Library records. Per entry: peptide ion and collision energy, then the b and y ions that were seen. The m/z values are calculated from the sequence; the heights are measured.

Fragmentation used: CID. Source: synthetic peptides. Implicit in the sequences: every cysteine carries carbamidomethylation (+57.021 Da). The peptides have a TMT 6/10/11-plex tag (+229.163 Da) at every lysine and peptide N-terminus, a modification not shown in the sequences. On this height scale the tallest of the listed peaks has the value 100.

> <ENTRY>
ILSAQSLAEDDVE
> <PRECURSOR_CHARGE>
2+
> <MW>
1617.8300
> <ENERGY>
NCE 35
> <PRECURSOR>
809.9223
MZ,INTENSITY,label
247.129,3,y(2)
343.254,11,b(1)
456.338,17,b(2)
477.183,9,y(4)
543.370,11,b(3)
606.225,26,y(5)
614.407,14,b(4)
677.262,60,y(6)
742.466,54,b(5)
790.346,9,y(7)
829.498,17,b(6)
877.379,17,y(8)
942.582,100,b(7)
1005.437,6,y(9)
1013.619,46,b(8)
1076.474,6,y(10)
1142.662,26,b(9)
1163.506,9,y(11)
1257.689,6,b(10)
1276.590,6,y(12)
1372.716,23,b(11)

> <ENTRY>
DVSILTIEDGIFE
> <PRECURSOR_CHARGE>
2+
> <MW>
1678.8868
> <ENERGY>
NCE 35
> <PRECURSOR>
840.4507
MZ,INTENSITY,label
295.129,24,y(2)
345.197,2,b(1)
408.213,5,y(3)
444.266,4,b(2)
465.234,4,y(4)
531.298,5,b(3)
580.261,29,y(5)
644.382,36,b(4)
709.304,91,y(6)
757.466,89,b(5)
822.388,82,y(7)
858.513,45,b(6)
923.436,38,y(8)
971.597,100,b(7)
1036.520,25,y(9)
1100.640,56,b(8)
1149.604,2,y(10)
1215.667,2,b(9)
1236.636,2,y(11)
1272.688,15,b(10)
1335.704,2,y(12)
1385.773,45,b(11)

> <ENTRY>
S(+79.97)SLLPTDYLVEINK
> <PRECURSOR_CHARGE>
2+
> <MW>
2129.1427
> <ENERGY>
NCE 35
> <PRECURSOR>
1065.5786
MZ,INTENSITY,label
376.276,5,y(1)
397.169,4,b(1)
484.201,1,b(2)
490.319,10,y(2)
597.285,15,b(3)
603.403,11,y(3)
710.369,45,b(4)
710.898,10,y(10)^2
732.445,16,y(4)
831.514,10,y(5)
908.469,2,b(6)
944.598,9,y(6)
1023.496,22,b(7)
1107.661,45,y(7)
1186.559,2,b(8)
1222.688,6,y(8)
1299.644,4,b(9)
1323.736,2,y(9)
1398.712,5,b(10)
1420.788,100,y(10)
1527.755,3,b(11)
1533.873,13,y(11)
1640.839,3,b(12)
1646.957,3,y(12)
1733.989,6,y(13)
1754.881,2,b(13)

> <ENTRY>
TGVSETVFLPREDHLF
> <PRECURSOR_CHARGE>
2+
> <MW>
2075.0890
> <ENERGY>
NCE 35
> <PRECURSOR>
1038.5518
MZ,INTENSITY,label
331.218,1,b(1)
388.239,3,b(2)
416.229,2,y(3)
487.308,6,b(3)
574.340,3,b(4)
703.382,9,b(5)
708.906,2,b(11)^2
751.886,1,y(12)^2
773.427,3,b(12)^2
795.402,6,y(13)^2
804.430,9,b(6)
816.400,1,y(6)
830.941,100,b(13)^2
873.446,2,y(15)^2
899.470,23,b(14)^2
903.498,11,b(7)
913.453,18,y(7)
956.012,40,b(15)^2
1026.537,3,y(8)
1050.567,13,b(8)
1163.651,18,b(9)
1173.605,12,y(9)
1272.674,5,y(10)
1373.721,8,y(11)
1502.764,2,y(12)
1545.847,1,b(12)
1589.796,7,y(13)
1660.874,5,b(13)
1745.886,3,y(15)

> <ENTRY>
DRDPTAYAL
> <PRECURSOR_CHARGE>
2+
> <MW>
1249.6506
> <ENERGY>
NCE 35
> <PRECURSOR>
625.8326
MZ,INTENSITY,label
203.139,1,y(2)
345.197,8,b(1)
366.202,3,y(3)
407.716,5,b(5)^2
443.235,17,b(6)^2
501.298,4,b(2)
524.767,73,b(7)^2
538.287,2,y(5)
560.285,100,b(8)^2
616.325,51,b(3)
635.340,11,y(6)
814.426,1,b(5)
885.463,7,b(6)
906.468,7,y(8)
1048.526,9,b(7)
1119.563,2,b(8)

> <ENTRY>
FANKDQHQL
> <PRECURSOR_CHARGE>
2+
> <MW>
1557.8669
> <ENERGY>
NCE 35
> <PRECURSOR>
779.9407
MZ,INTENSITY,label
377.239,7,b(1)
397.219,3,y(3)
448.276,3,b(2)
517.805,27,b(5)^2
525.278,5,y(4)
562.319,3,b(3)
581.835,7,b(6)^2
591.825,2,y(8)^2
640.305,2,y(5)
650.364,40,b(7)^2
714.393,100,b(8)^2
919.577,4,b(4)
997.563,3,y(6)
1034.604,45,b(5)
1111.606,4,y(7)
1162.662,9,b(6)
1182.643,5,y(8)
1299.721,2,b(7)

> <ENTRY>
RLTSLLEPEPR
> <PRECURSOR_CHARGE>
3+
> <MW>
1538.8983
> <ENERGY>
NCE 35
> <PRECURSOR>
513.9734
MZ,INTENSITY,label
175.119,53,y(1)
272.172,34,y(2)
386.271,2,b(1)
400.763,4,b(5)^2
401.214,2,y(3)
427.243,1,y(7)^2
457.305,6,b(6)^2
498.267,10,y(4)
499.355,8,b(2)
521.827,14,b(7)^2
570.353,4,b(8)^2
627.310,2,y(5)
634.874,100,b(9)^2
683.401,4,b(10)^2
740.394,1,y(6)
853.478,2,y(7)
1042.646,2,b(7)

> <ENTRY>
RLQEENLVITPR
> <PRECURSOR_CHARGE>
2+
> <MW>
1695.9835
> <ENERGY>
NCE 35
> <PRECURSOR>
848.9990
MZ,INTENSITY,label
272.172,12,y(2)
373.219,12,y(3)
386.271,25,b(1)
471.274,2,y(8)^2
486.303,13,y(4)
499.355,6,b(2)
500.275,36,b(6)^2
556.817,68,b(7)^2
585.372,13,y(5)
599.825,4,y(10)^2
606.351,100,b(8)^2
627.414,16,b(3)
656.367,2,y(11)^2
662.893,58,b(9)^2
698.456,12,y(6)
713.417,29,b(10)^2
756.457,61,b(4)
761.943,38,b(11)^2
812.499,74,y(7)
885.499,46,b(5)
941.541,72,y(8)
999.542,14,b(6)
1070.584,15,y(9)
1112.626,22,b(7)
1198.643,18,y(10)
1211.695,39,b(8)
1311.727,60,y(11)
1324.779,37,b(9)
1425.826,28,b(10)
1522.879,14,b(11)

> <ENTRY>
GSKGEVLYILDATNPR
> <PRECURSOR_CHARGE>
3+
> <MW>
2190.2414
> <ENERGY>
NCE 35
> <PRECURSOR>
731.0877
MZ,INTENSITY,label
272.172,5,y(2)
366.244,2,b(3)^2
386.215,3,y(3)
394.755,3,b(4)^2
459.276,39,b(5)^2
487.262,7,y(4)
508.811,42,b(6)^2
558.299,78,y(5)
565.353,63,b(7)^2
588.325,3,y(10)^2
637.859,2,y(11)^2
646.884,100,b(8)^2
673.326,23,y(6)
702.380,4,y(12)^2
703.426,70,b(9)^2
759.968,30,b(10)^2
786.410,38,y(7)
788.503,5,b(4)
817.482,75,b(11)^2
853.000,14,b(12)^2
899.495,21,y(8)
903.524,9,b(13)^2
917.546,5,b(5)
953.036,3,y(15)^2
960.546,15,b(14)^2
1009.072,9,b(15)^2
1016.614,11,b(6)
1062.558,18,y(9)
1129.698,4,b(7)
1175.642,7,y(10)
1274.710,4,y(11)
1292.761,1,b(8)